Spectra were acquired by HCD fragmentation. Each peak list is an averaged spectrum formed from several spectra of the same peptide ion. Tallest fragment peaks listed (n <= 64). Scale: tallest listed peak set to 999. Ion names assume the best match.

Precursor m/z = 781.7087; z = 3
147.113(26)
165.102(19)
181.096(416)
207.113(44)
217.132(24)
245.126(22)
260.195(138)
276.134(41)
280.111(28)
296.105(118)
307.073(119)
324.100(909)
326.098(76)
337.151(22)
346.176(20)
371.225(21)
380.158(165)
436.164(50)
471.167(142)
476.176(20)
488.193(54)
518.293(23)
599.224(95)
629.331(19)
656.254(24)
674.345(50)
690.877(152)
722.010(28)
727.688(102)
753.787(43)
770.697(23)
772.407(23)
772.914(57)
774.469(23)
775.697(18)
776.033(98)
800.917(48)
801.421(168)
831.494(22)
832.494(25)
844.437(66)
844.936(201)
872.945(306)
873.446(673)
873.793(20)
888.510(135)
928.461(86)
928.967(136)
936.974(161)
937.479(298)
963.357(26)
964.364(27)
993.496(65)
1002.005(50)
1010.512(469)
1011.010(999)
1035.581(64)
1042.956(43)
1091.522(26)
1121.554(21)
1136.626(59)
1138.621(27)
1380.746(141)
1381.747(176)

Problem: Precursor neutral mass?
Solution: Take the m/z, subtract 1.00728, multiply what remains by 3, and you get 2342.104 Da.

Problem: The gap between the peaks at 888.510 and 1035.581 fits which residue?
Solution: The separation is 147.071, consistent with phenylalanine (F) at residue mass 147.068.

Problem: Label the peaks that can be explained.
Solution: [(147.113, "y(1)"), (260.195, "y(2)"), (774.469, "y(7)"), (831.494, "y(8)"), (888.510, "y(9)"), (1035.581, "y(10)"), (518.293, "y(10) 2+"), (1136.626, "y(11)"), (1380.746, "y(13)"), (690.877, "y(13) 2+"), (772.407, "y(14) 2+"), (800.917, "y(15) 2+"), (844.437, "y(16) 2+"), (872.945, "y(17) 2+"), (936.974, "y(18) 2+"), (1010.512, "y(19) 2+"), (324.100, "b(2)"), (471.167, "b(3)"), (599.224, "b(4)"), (656.254, "b(5)"), (963.357, "b(8)"), (371.225, "y(3)-H2O"), (928.461, "y(18)-NH3 2+"), (1002.005, "y(19)-NH3 2+"), (296.105, "a(2)"), (775.697, "parent-H2O 3+"), (776.033, "parent-NH3 3+"), (217.132, "int PF-CO"), (245.126, "int PF"), (276.134, "int FQ"), (346.176, "int PFT"), (436.164, "int C(cam)FQ"), (928.967, "y(18)-NH3 2+ iso1"), (937.479, "y(18) 2+ iso1"), (964.364, "b(8) iso1"), (1011.010, "y(19) 2+ iso1"), (1381.747, "y(13) iso1")]

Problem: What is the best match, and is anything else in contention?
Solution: YC(cam)FQGSGYPFTFGGGTKVEIK (prob. 0.99)

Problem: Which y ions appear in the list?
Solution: y1, y2, y7, y8, y9, y10, y11, y13, y14, y15, y16, y17, y18 and y19.

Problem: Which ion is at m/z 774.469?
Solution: At m/z 774.469 the ion is y(7), which denotes the last 7 residues (GTKVEIK), charge 1+.